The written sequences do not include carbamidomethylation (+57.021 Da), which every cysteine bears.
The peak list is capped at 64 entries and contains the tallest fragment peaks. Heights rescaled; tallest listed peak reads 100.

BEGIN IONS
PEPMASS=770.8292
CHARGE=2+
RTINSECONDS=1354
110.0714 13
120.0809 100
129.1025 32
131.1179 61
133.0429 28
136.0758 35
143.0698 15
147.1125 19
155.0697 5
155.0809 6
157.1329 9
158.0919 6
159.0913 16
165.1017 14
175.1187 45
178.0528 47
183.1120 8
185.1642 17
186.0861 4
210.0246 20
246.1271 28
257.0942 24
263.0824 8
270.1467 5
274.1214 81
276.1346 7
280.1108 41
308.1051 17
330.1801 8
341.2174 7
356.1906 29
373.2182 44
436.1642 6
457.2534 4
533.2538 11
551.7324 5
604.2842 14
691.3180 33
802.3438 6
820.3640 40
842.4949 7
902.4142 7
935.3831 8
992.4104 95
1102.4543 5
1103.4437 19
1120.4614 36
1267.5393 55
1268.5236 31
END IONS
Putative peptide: ICFQGDESACPTR [confident]
PTMs: only the fixed ones; Calculated mass: 1539.6446 Da; Precursor mass error: -0.5 ppm; Share of listed intensity explained: 65%; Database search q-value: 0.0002; Source protein: Zinc finger CCHC domain-containing protein 3 (Zcchc3, Q8BPK2); Position in protein: 166-178; Taxon: Mus musculus; Observed mass: 1539.644 Da; Order not fixed by the main ion series: I1-C2, P11-T12
Peak labels:
ion	m/z
imm F	120.08
imm C(cam)	133.04
y1-NH3	158.09
y1	175.12
QG internal	186.09
a2	246.13
b2	274.12
FQ internal	276.13
CF-CO internal	280.11
CF internal	308.11
y3-NH3	356.19
y3	373.22
CFQ internal	436.16
y4	533.25
y10-H2O^2	551.73
y5	604.28
y6	691.32
y7-H2O	802.34
y7	820.36
y8	935.38
y9	992.41
y10-H2O	1102.45
y10-NH3	1103.44
y10	1120.46
y11	1267.54

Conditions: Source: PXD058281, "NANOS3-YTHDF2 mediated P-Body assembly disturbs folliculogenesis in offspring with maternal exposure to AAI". Sample species: Mus musculus. The sample: extract: DDX6 immunoprecipitation. Digestion protease: trypsin. Mass spectrometer: Q Exactive HF. Fragmentation method: HCD.